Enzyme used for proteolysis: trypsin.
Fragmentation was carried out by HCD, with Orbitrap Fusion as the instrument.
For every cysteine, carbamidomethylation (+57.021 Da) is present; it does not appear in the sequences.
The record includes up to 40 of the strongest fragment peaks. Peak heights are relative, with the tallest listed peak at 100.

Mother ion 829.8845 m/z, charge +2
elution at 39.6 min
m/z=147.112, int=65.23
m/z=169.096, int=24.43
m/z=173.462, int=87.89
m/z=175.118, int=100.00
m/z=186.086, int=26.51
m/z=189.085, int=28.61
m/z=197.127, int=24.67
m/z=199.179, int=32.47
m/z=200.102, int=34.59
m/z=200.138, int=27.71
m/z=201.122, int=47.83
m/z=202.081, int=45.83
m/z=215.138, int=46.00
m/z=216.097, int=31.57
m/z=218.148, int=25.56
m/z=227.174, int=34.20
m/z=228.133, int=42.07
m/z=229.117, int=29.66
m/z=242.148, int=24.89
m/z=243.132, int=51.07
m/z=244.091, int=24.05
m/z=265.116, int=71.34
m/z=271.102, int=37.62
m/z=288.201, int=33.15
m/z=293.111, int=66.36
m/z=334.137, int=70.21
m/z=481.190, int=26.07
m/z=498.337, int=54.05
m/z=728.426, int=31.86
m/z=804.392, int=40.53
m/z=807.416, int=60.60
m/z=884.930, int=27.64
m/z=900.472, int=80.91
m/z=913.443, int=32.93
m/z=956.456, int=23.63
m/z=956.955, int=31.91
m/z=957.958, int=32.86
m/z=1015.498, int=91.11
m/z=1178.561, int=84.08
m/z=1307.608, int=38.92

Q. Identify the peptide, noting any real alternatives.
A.
1) STYEYDGDETPIIR (confidence 0.99)

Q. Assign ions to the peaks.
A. 175.118 y1; 288.201 y2; 498.337 y4; 728.426 y6; 900.472 y8; 1015.498 y9; 1178.561 y10; 1307.608 y11; 189.085 b2; 481.190 b4; 334.137 b3-H2O